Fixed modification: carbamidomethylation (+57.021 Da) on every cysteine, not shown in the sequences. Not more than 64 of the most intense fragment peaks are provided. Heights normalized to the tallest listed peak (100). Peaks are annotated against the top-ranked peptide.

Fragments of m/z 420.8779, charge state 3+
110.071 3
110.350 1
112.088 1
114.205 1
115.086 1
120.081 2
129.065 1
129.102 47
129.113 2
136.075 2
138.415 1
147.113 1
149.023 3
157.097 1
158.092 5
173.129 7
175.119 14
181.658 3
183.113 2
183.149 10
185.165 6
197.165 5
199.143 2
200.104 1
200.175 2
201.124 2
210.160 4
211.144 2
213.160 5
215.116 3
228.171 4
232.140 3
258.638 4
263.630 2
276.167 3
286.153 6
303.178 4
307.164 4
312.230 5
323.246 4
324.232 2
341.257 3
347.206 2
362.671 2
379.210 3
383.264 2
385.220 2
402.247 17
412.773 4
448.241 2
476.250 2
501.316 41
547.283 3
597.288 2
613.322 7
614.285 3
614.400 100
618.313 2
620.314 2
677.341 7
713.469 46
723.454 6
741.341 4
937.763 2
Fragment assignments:
- 175.119: y(1) +R
- 276.167: y(2) +T
- 347.206: y(3) +A
- 476.250: y(4) +E
- 547.283: y(5) +A
- 618.313: y(6) +A
- 200.104: b(2) +QA
- 158.092: y(1)-NH3
- 112.088: imm(R-NH3)
- 129.113: imm(R)
Likeliest peptide: QAQESVAAEATR - highly likely, 90%
Intensity explained: 8%
Bond coverage: 7 of 11
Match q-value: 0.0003
Taxon: Mycobacterium tuberculosis
Order not fixed by the main ion series: Q1-A2, Q3-V6
Likely interfering peptide: KVIVVAGR (2+, m/z 421.28): b(2) 228.171, y(2) 232.140, y(3) 303.178, b(3) 341.257, y(4) 402.247, y(5) 501.316, y(6) 614.400, y(7) 713.469

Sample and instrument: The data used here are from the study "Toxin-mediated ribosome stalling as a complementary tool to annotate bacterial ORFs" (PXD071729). The material is from Mycobacterium tuberculosis H37Rv. The study uses induction of the ribosome-stalling toxin VapC4 in Mycobacterium tuberculosis to find newly synthesized proteins and help annotate open reading frames. A vapC4 expression plasmid was induced (or not) with anhydrotetracycline in a parental strain and a vapBC4 deletion strain, and nascent proteins were labelled and enriched. Cultures induced with anhydrotetracycline 36 h, labelled with azidohomoalanine 12 h; newly synthesized proteins captured on alkyne click-chemistry resin, on-column trypsin digestion; label-free LC-MS/MS on Orbitrap Eclipse. Digested with trypsin. Acquisition was done on Orbitrap Eclipse.